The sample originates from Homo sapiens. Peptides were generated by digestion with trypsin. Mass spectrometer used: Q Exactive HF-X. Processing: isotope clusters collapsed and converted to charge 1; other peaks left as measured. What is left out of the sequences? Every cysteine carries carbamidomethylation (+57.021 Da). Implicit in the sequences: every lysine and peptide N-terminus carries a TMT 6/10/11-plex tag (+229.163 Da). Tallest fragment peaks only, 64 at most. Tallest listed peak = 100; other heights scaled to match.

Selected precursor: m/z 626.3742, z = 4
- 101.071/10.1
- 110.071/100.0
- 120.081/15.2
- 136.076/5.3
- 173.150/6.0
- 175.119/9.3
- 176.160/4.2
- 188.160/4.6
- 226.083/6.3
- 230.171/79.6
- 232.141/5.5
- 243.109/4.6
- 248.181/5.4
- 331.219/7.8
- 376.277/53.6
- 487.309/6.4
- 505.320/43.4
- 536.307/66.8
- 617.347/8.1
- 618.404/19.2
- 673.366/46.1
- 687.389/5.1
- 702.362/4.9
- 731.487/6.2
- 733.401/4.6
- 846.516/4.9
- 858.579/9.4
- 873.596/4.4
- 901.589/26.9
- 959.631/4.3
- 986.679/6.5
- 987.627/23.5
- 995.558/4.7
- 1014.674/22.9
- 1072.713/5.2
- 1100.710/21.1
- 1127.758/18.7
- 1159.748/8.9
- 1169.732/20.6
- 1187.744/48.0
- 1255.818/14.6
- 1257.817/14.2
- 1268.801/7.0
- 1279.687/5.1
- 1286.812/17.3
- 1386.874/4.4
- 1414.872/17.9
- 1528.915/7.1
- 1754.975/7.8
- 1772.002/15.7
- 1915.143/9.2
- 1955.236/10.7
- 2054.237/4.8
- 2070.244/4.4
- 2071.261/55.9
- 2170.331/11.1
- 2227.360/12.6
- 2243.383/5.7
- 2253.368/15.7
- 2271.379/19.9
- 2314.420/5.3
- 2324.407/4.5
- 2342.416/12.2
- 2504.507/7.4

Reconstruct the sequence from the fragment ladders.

The 4+ precursor ion, m/z 626.3742, has neutral mass 2501.468 Da.

y-ion series, C-terminus onward, starting at 19.018 (water plus a proton):
y1 376.277: +357.259 = K(+229.16)
y2 505.320: +129.043 = E
y3 618.404: +113.084 = L/I
y4 731.487: +113.083 = L/I
y5 846.516: +115.029 = D
End of the y ladder to MH+: 1655.96 = residues not identified by this step

From the N-terminus, the b series, with one proton (1.007) as its origin:
b1 331.219: +330.212 = T with the terminal +229.16
b? 858.579: +527.360 = residues not identified by this step
b? 987.627: +129.048 = E
b? 1100.710: +113.083 = L/I
b? 1187.744: +87.034 = S
b? 1286.812: +99.068 = V
b? 1414.872: +128.060 = Q
b? 1528.915: +114.043 = N
b? 1772.002: +243.087 = maybe D + Q, or E + N, or G + W; order not shown

Across the two ladders, b 1528.915 to the complement of y 846.516: 128.05 = Q

Together the steps give T<527.360>ELSVQNQDLLEK, with each open stretch written as its mass. Any L could be I.

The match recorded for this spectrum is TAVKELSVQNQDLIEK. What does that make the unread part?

- AVK(+229.16): calculated 527.363, observed 527.360
Total: 2501.467 Da calculated, 2501.468 Da from the precursor.

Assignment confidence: 99%
Assignments: immonium Q at 101.071; intact tag at 230.171; b1 at 331.219; y1 at 376.277; y2-H2O at 487.309; y2 at 505.320; y3 at 618.404; y4 at 731.487; y5 at 846.516; b4 at 858.579; a5 at 959.631; b5 at 987.627; a6 at 1072.713; b6 at 1100.710; a7 at 1159.748; b7-H2O at 1169.732; b7 at 1187.744; b8-H2O at 1268.801; b8 at 1286.812; a9 at 1386.874; b9 at 1414.872; b10 at 1528.915; b12-NH3 at 1754.975; b12 at 1772.002